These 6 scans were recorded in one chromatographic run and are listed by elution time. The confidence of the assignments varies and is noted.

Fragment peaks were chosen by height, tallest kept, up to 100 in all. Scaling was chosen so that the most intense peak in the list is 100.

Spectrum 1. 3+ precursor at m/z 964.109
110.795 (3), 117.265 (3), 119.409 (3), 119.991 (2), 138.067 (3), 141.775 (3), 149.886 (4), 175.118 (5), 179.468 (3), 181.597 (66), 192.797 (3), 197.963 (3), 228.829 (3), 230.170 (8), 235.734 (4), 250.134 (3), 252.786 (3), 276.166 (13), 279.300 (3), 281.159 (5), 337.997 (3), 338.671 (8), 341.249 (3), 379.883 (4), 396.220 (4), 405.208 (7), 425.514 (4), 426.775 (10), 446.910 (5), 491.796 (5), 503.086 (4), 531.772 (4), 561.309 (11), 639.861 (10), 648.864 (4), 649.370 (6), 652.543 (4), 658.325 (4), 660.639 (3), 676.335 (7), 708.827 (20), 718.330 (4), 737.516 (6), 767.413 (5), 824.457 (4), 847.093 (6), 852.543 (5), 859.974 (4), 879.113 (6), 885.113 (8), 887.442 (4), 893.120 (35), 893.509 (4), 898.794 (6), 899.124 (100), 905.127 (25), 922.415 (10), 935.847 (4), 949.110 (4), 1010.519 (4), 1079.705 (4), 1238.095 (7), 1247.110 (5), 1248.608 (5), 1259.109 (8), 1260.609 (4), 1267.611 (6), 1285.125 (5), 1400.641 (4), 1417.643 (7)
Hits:
1. [TMTpro]-K[TMTpro]DELS[Phospho]DWS[Phospho]LAGEDDRETR - 0.90
Elemental formula: C103[13C]14H188N28[15N]4O48P2; Matched intensity: 19%; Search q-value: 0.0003
Interpreted peaks: 175.118 = y1; 276.166 = y2; 281.159 = y4++; 338.671 = y5++; 405.208 = y3; 426.775 = b2++; 561.309 = y4; 639.861 = b6-H3PO4++; 658.325 = y5-H2O; 676.335 = y5; 708.827 = y12-H3PO4++; 737.516 = b1; 852.543 = b2

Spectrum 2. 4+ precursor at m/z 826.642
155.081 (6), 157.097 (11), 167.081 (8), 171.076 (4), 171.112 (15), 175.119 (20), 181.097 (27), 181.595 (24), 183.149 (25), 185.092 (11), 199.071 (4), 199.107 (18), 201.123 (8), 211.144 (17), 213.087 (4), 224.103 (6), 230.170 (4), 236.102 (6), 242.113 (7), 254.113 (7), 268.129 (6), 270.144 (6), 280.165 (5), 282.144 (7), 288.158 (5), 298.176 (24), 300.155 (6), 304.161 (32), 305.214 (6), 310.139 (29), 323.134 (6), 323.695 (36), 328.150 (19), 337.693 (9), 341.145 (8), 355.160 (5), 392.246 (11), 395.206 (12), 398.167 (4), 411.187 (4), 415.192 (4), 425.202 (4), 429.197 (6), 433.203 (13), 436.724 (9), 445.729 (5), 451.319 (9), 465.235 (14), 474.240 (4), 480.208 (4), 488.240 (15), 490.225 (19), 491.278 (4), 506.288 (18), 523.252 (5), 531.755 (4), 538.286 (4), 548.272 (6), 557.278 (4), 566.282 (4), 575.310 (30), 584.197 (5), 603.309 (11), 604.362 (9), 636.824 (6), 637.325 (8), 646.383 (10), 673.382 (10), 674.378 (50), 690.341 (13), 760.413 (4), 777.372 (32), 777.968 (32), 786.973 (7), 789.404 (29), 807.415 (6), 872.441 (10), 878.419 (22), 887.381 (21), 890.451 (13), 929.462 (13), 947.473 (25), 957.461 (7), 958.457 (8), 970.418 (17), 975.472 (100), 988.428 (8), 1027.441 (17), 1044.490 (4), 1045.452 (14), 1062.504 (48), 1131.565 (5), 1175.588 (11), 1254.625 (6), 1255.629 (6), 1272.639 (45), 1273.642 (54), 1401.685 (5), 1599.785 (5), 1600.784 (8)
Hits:
1. [TMTpro]-SNS[Phospho]VDTGPSSSLSTPTEPLSPTSSLGEER - 0.99
Elemental formula: C127[13C]7H221N34[15N]2O58P; Matched intensity: 76%; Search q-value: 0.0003
Interpreted peaks: 155.081 = internal GP; 157.097 = internal PS-CO; 167.081 = internal PS-H2O; 171.112 = internal LG; 175.119 = y1; 181.097 = internal TP-H2O; 183.149 = internal PL-CO; 185.092 = internal PS; 199.107 = internal TP; 201.123 = internal SL; 211.144 = internal PL; 224.103 = internal GPS-H2O; 242.113 = internal GPS; 280.165 = internal PLS-H2O; 282.144 = internal TPT-H2O; 298.176 = internal PLS; 300.155 = internal TPT; 304.161 = y2; 305.214 = intact tag; 310.139 = internal PTE-H2O; 328.150 = internal PTE; 392.246 = b1; 415.192 = y3-H2O; 425.202 = internal PTEP; 429.197 = internal TPTE; 433.203 = y3; 488.240 = y9++; 490.225 = y4; 506.288 = b2; 531.755 = y10++; 538.286 = internal PTEPL; 575.310 = b3-H3PO4; 603.309 = y5; 636.824 = y12++; 637.325 = y12++ 13C; 674.378 = b4-H3PO4; 690.341 = y6; 777.372 = y7; 789.404 = b5-H3PO4; 878.419 = y8; 887.381 = b5; 890.451 = b6-H3PO4; 947.473 = b7-H3PO4; 957.461 = y9-H2O; 958.457 = y9-H2O 13C; 970.418 = b6-H2O; 975.472 = y9; 988.428 = b6; 1027.441 = b7-H2O; 1044.490 = y10-H2O; 1045.452 = b7; 1062.504 = y10; 1131.565 = b9-H3PO4; 1175.588 = y11; 1254.625 = y12-H2O; 1255.629 = y12-H2O 13C; 1272.639 = y12; 1273.642 = y12 13C; 1401.685 = y13; 1599.785 = y15; 1600.784 = y15 13C

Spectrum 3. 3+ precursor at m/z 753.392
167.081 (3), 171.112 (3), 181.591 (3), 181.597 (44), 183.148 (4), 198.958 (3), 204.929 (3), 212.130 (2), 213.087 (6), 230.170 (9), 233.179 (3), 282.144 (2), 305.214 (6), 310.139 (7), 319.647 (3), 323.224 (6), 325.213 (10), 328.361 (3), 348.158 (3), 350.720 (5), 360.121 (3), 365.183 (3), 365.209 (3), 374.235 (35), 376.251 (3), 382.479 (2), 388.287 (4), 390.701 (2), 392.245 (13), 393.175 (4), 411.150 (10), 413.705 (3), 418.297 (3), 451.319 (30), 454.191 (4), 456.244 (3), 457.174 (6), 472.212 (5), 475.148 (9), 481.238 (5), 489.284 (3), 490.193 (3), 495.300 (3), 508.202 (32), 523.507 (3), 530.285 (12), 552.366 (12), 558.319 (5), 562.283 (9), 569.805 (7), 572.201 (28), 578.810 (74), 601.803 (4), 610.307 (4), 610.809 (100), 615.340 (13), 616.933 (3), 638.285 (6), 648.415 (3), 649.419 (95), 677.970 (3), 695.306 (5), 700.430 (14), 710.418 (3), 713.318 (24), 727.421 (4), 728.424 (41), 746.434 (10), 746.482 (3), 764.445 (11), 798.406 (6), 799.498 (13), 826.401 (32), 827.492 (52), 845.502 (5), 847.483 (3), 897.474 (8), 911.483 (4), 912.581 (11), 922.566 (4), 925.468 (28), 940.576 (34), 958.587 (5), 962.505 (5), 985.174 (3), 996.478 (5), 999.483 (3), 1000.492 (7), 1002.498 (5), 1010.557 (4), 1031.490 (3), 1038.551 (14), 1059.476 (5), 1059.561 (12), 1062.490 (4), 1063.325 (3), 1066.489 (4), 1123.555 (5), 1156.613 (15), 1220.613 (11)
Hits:
1. [TMTpro]-S[Phospho]PSGLVLPPDM[Oxidation]DPTK[TMTpro] - 0.95
Elemental formula: C84[13C]14H163N18[15N]4O33PS; Matched intensity: 68%
Interpreted peaks: 171.112 = internal GL; 213.087 = internal PD; 305.214 = intact tag; 310.139 = internal PPD; 325.213 = y3++; 360.121 = internal PDM[Oxidation]; 451.319 = y1; 456.244 = y5++; 457.174 = internal PPDM[Oxidation]; 472.212 = b1; 475.148 = internal PDM[Oxidation]D; 530.285 = y7-CH4SO++; 552.366 = y2; 558.319 = b3-H3PO4; 562.283 = y7++; 572.201 = internal PPDM[Oxidation]D; 578.810 = y8-CH4SO++; 601.803 = y8-H2O++; 610.809 = y8++; 615.340 = b4-H3PO4; 638.285 = b3-H2O; 649.419 = y3; 695.306 = b4-H2O; 713.318 = b4; 728.424 = b5-H3PO4; 746.434 = y4-H2O; 764.445 = y4; 798.406 = a5; 826.401 = b5; 827.492 = b6-H3PO4; 847.483 = y5-CH4SO; 897.474 = a6; 911.483 = y5; 925.468 = b6; 940.576 = b7-H3PO4; 962.505 = y6-CH4SO; 1010.557 = a7; 1038.551 = b7; 1059.561 = y7-CH4SO; 1123.555 = y7; 1156.613 = y8-CH4SO; 1220.613 = y8

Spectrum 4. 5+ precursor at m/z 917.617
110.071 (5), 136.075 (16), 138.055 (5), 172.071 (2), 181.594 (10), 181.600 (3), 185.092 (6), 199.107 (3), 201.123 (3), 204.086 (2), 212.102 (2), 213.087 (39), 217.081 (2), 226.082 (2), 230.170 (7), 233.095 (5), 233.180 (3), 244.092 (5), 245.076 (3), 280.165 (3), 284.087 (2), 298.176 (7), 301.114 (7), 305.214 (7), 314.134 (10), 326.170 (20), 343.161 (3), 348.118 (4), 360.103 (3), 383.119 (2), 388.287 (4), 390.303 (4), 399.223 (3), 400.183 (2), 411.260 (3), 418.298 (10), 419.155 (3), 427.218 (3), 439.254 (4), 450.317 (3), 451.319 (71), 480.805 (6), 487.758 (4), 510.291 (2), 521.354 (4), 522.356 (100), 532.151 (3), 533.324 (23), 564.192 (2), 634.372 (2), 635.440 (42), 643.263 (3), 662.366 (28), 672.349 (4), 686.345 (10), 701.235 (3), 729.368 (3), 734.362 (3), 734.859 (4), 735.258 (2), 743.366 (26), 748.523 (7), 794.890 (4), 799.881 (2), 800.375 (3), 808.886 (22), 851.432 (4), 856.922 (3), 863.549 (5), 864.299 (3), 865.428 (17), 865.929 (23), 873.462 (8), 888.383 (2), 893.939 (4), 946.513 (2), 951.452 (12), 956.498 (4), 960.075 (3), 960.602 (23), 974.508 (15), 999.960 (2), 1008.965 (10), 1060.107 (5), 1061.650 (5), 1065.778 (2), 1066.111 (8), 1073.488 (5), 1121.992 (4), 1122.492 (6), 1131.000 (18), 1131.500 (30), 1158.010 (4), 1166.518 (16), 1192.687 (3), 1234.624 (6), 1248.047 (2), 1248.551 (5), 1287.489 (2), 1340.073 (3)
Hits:
1. [TMTpro]-IDEPNTPYHNMIGDDEDAYS[Phospho]DSEGNEVMTPDILAK[TMTpro] - 0.55
2. [TMTpro]-IDEPNTPYHNMIGDDEDAYSDS[Phospho]EGNEVMTPDILAK[TMTpro] - 0.30
3. [TMTpro]-IDEPNTPYHNMIGDDEDAY[Phospho]SDSEGNEVMTPDILAK[TMTpro] - 0.10
The fragments leave the site open.
Interpreted peaks (first sequence): 110.071 = immonium H; 136.075 = immonium Y; 172.071 = internal GN; 185.092 = internal PD-CO; 199.107 = internal TP; 212.102 = internal PN; 213.087 = internal PD; 217.081 = internal SE; 226.082 = internal NE-H2O; 233.095 = internal MT; 244.092 = internal NE; 245.076 = internal DE; 301.114 = internal EGN; 305.214 = intact tag; 314.134 = internal TPD; 326.170 = internal PDI; 343.161 = internal NEV; 360.103 = internal DDE; 390.303 = a1; 400.183 = internal GNEV; 418.298 = b1; 427.218 = internal TPDI; 439.254 = internal PDIL; 451.319 = y1; 480.805 = y6++; 510.291 = internal PDILA; 522.356 = y2; 533.324 = b2; 634.372 = a3; 635.440 = y3; 643.263 = internal PYHNM; 662.366 = b3; 686.345 = b9++; 734.362 = b10-H2O++; 734.859 = b10-NH3++; 743.366 = b10++; 748.523 = y4; 799.881 = b11-H2O++; 800.375 = b11-NH3++; 808.886 = b11++; 856.922 = b12-NH3++; 863.549 = y5; 865.428 = b12++; 865.929 = b12++ 13C; 873.462 = b5; 893.939 = b13++; 946.513 = a6; 951.452 = b14++; 956.498 = b6-H2O; 960.602 = y6; 974.508 = b6; 999.960 = b15-H2O++; 1008.965 = b15++; 1061.650 = y7; 1073.488 = b16++; 1121.992 = b17-H2O++; 1122.492 = b17-NH3++; 1131.000 = b17++; 1131.500 = b17++ 13C; 1158.010 = b18-NH3++; 1166.518 = b18++; 1192.687 = y8; 1234.624 = b8; 1248.047 = b19++; 1248.551 = b19++ 13C; 1340.073 = b21-H3PO4++

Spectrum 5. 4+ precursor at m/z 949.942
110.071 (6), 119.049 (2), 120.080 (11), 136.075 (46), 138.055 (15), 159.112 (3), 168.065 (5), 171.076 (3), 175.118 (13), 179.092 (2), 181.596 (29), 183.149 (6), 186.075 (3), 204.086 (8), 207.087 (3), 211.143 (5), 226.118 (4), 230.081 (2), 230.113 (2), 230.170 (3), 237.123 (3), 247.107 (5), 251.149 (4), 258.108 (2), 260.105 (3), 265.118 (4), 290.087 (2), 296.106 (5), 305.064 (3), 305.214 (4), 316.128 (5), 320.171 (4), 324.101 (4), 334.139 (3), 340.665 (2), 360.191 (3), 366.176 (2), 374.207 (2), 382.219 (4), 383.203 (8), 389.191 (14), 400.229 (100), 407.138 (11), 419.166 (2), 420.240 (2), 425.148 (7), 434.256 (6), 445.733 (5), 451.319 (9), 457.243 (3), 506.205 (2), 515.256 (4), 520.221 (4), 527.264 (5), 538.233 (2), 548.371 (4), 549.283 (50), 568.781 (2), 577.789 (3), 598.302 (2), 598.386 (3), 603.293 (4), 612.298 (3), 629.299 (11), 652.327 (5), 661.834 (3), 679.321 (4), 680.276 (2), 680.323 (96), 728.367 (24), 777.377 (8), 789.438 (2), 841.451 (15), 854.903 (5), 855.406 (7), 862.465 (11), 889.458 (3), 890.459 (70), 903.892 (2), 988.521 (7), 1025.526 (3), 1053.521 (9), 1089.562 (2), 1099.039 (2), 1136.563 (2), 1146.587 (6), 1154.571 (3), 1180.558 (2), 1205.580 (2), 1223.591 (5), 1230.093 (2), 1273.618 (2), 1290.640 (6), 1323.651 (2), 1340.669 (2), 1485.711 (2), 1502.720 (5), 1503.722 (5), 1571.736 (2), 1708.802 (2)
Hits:
1. [TMTpro]-EDMPLYTSVC[Carbamidomethyl]YTIIHS[Phospho]PDGSGTFIVNDPQR - 0.98
Elemental formula: C157[13C]7H252N39[15N]2O56PS2; Matched intensity: 77%; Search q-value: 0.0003
Interpreted peaks: 110.071 = immonium H; 120.080 = immonium F; 136.075 = immonium Y; 175.118 = y1; 183.149 = internal PL-CO; 211.143 = internal PL; 226.118 = internal PQ; 237.123 = internal YT-CO; 247.107 = internal YT-H2O; 251.149 = internal IH; 260.105 = internal VC[Carbamidomethyl]; 265.118 = internal YT; 296.106 = internal C[Carbamidomethyl]Y-CO; 305.064 = internal HS[Phospho]; 305.214 = intact tag; 324.101 = internal C[Carbamidomethyl]Y; 374.207 = internal PLY; 382.219 = y3-H2O; 383.203 = y3-NH3; 400.229 = y3; 407.138 = internal C[Carbamidomethyl]YT-H2O; 425.148 = internal C[Carbamidomethyl]YT; 434.256 = b1; 515.256 = y4; 538.233 = internal C[Carbamidomethyl]YTI; 549.283 = b2; 629.299 = y5; 652.327 = a3; 680.323 = b3; 728.367 = y6; 777.377 = b4; 841.451 = y7; 854.903 = y16-H3PO4++; 855.406 = y16-H3PO4++ 13C; 862.465 = a5; 890.459 = b5; 903.892 = y16++; 988.521 = y8; 1025.526 = a6; 1053.521 = b6; 1089.562 = y9; 1099.039 = b16-H3PO4++; 1136.563 = b7-H2O; 1146.587 = y10; 1154.571 = b7; 1223.591 = b8-H2O; 1273.618 = y12-NH3; 1290.640 = y12; 1340.669 = b9; 1502.720 = y14; 1503.722 = y14 13C; 1571.736 = y15-H3PO4; 1708.802 = y16-H3PO4

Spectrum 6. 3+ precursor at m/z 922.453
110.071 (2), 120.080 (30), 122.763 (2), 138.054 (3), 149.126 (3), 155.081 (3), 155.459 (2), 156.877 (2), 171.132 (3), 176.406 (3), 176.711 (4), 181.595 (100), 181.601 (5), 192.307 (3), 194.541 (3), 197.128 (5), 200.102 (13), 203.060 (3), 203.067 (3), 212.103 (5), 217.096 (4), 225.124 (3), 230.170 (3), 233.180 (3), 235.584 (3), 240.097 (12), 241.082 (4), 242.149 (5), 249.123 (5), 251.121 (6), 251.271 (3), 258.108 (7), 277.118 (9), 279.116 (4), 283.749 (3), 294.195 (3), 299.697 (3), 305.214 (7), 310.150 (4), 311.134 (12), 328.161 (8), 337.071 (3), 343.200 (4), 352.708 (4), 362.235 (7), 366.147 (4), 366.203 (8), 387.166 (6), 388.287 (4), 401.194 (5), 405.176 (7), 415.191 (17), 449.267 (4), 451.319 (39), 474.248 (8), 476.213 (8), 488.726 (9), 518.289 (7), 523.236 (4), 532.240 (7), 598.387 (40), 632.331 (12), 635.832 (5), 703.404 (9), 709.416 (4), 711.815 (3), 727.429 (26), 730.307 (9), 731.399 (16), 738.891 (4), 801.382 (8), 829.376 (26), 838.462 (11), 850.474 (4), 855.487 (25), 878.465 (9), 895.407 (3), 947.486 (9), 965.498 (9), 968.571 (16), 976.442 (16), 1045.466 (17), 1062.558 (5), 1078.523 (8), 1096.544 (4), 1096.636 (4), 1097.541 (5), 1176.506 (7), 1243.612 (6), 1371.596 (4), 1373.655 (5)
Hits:
1. [TMTpro]-GSS[Phospho]NVFSMFEQAQIQEFK[TMTpro] - 0.95
Elemental formula: C108[13C]14H188N25[15N]4O39PS; Matched intensity: 58%; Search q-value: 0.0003
Interpreted peaks: 120.080 = immonium F; 200.102 = internal QA; 240.097 = internal EQ-H2O; 242.149 = internal QI; 249.123 = internal FE-CO; 251.121 = internal MF-CO; 258.108 = internal EQ; 277.118 = internal FE; 279.116 = internal MF; 299.697 = y2++; 305.214 = intact tag; 328.161 = internal QAQ; 362.235 = b1; 366.147 = internal FSM; 387.166 = internal FEQ-H2O; 405.176 = internal FEQ; 449.267 = b2; 451.319 = y1; 476.213 = internal FEQA; 518.289 = b3-H3PO4; 598.387 = y2; 632.331 = b4-H3PO4; 709.416 = y3-H2O; 727.429 = y3; 730.307 = b4; 731.399 = b5-H3PO4; 801.382 = a5; 829.376 = b5; 838.462 = y4-NH3; 855.487 = y4; 878.465 = b6-H3PO4; 965.498 = b7-H3PO4; 968.571 = y5; 976.442 = b6; 1045.466 = b7-H2O; 1096.544 = b8-H3PO4; 1096.636 = y6; 1097.541 = b8-H3PO4 13C; 1176.506 = b8-H2O; 1243.612 = b9-H3PO4

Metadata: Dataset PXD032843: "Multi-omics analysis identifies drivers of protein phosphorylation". Material from Mus musculus was analysed. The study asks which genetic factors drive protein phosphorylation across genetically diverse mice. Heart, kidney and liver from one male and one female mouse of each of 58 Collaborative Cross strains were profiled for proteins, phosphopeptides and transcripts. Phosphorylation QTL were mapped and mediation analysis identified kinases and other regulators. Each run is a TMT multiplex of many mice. Conditions of this sample: strain: Collaborative Cross strains (mixed in multiplex); material: heart; treatment: fasted 6 hours; extract: Fe-NTA phosphopeptide enrichment; multiplexed samples: male and female mice of 58 Collaborative Cross strains plus pooled reference. Protease: trypsin. How were the ions fragmented? By HCD.